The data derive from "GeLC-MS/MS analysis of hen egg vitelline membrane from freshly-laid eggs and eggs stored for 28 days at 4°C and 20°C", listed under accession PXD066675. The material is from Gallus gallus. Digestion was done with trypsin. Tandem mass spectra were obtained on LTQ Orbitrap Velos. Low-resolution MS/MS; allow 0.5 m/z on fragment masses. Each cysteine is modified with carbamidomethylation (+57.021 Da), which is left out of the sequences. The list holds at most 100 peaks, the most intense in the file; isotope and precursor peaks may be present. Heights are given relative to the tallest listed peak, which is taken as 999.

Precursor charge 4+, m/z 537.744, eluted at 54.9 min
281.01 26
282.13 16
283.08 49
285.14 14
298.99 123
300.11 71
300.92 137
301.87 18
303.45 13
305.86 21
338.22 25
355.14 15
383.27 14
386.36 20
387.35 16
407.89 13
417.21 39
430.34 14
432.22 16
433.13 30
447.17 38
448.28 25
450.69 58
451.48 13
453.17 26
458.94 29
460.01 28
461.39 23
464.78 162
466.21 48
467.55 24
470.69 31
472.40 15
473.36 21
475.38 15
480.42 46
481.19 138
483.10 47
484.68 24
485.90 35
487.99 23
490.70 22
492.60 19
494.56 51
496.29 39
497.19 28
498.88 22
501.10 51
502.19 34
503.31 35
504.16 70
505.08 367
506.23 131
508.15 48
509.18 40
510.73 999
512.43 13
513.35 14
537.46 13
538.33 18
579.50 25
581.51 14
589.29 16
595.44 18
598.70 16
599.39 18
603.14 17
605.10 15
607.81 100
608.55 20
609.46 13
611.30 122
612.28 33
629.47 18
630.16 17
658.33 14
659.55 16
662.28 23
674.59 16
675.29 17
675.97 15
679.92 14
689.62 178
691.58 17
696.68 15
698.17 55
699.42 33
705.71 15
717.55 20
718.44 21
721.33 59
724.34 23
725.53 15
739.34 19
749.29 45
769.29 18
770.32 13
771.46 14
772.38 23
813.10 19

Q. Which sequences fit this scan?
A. HYACIQRVEGYCSWYR
Match confidence: very strong, 99%

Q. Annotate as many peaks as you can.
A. 338.22 y2 +YR | 611.30 y4 +SW | 300.92 b2 +HY | 607.81 b10++ | 689.62 b11++ +Y | 612.28 y4 isotope

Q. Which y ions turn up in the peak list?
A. y2 and y4.

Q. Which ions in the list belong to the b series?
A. b2, b10 and b11.

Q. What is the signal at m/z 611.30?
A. The signal at m/z 611.30 corresponds to y4, namely the last 4 residues (SWYR), charge 1+.